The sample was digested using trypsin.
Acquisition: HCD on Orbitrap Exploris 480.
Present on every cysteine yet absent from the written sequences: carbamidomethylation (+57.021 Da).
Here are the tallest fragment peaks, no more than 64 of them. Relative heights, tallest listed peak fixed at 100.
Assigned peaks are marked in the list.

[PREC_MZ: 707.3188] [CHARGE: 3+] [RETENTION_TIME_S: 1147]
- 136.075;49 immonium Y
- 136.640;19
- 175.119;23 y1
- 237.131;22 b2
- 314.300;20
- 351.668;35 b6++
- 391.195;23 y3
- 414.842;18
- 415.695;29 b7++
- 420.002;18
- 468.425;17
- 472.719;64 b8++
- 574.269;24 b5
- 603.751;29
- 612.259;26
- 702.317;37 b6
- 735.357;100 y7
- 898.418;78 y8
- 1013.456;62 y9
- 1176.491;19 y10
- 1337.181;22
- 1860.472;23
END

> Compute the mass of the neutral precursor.
Taking the proton mass 1.00728 off the m/z and then multiplying by 3 gives 2118.935 Da.

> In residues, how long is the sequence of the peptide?
Residues: 18.

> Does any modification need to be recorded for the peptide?
None.

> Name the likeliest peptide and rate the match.
  HVHEAQQNYDYGSSLSER (99%)

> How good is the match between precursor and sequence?
The m/z should be 707.3191 in theory, so the error is -0.4 ppm.

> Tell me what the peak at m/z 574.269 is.
m/z 574.269 = b5; the first 5 residues (HVHEA), charge 1+.